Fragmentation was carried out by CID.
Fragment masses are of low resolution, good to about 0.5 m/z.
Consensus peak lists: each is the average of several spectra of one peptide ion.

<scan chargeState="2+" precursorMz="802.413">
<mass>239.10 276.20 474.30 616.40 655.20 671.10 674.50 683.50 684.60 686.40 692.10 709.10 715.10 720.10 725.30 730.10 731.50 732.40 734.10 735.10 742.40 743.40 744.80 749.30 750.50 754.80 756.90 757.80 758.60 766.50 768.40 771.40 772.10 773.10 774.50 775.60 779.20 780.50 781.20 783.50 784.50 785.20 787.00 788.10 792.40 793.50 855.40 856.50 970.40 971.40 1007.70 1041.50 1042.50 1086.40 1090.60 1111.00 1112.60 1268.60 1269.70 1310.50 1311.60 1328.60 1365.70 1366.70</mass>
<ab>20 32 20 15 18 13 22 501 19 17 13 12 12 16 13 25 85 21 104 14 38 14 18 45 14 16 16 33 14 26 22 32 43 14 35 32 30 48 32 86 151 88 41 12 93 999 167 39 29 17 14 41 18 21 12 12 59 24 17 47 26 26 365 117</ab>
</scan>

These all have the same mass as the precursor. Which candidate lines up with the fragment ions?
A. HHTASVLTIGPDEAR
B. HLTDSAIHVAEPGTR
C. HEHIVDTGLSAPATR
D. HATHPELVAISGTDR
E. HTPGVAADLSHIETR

Best fit: E
b and y ion matches: 4 for A, 4 for B, 7 for C, 2 for D and 16 for E.

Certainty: very high, 99%
Assigned peaks: 239.10: b2, 276.20: y2, 474.30: b5-H2O, 683.50: y13++, 734.10: y14++, 742.40: y6, 743.40: y6 iso1, 749.30: b8, 793.50: precursor-H2O++, 855.40: y7, 856.50: y7 iso1, 970.40: y8, 971.40: y8 iso1, 1041.50: y9, 1042.50: y9 iso1, 1086.40: b11, 1112.60: y10, 1268.60: y12, 1269.70: y12 iso1, 1310.50: b13-H2O, 1311.60: b13-H2O iso1, 1328.60: b13, 1365.70: y13, 1366.70: y13 iso1